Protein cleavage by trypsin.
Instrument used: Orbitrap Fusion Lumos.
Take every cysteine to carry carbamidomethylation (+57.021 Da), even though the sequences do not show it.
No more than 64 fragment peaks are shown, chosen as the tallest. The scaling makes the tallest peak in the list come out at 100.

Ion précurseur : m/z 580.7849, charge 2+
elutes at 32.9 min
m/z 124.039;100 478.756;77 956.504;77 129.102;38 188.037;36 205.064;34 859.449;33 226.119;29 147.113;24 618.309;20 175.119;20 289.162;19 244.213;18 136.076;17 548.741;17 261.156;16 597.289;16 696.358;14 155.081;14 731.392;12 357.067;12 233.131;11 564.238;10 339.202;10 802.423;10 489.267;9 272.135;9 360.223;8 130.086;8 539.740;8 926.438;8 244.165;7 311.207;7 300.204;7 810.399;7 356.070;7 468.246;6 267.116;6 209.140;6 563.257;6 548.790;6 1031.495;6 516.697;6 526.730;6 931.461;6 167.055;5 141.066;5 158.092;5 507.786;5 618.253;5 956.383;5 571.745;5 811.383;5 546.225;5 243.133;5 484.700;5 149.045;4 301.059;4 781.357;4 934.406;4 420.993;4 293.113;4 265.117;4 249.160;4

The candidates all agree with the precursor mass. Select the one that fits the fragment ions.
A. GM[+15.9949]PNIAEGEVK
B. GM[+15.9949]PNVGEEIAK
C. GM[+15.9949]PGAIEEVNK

Choose C, GM[+15.9949]PGAIEEVNK. Matching the b and y ions to the spectrum gives 5 for A, 5 for B and 11 for C.

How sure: 99%
Fragment ions:
129.102  y1-H2O
130.086  y1-NH3
141.066  b2-CH4SO
147.113  y1
205.064  b2
226.119  internal-PGA
261.156  y2
339.202  internal-PGAI
360.223  y3
468.246  internal-PGAIE
478.756  y9 2+
489.267  y4
597.289  internal-PGAIEE
618.309  y5
731.392  y6
802.423  y7
859.449  y8
956.504  y9